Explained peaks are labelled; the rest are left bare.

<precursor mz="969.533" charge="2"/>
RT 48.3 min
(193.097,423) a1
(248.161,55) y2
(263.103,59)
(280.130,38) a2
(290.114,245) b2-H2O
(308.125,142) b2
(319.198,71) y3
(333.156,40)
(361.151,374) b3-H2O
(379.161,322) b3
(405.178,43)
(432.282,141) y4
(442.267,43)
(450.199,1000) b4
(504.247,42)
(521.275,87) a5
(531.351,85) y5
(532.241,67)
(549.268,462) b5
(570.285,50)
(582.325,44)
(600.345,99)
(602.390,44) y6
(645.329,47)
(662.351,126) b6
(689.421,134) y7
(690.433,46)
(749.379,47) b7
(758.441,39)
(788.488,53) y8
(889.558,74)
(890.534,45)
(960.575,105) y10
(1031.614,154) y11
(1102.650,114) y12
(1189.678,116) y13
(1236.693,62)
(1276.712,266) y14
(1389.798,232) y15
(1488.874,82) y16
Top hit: (+57.02)-YSAAVLSSAAATVSAVLATK [70%]

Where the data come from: Sample: Sus scrofa domesticus. Digested with trypsin. Setup: Q Exactive HF, HCD.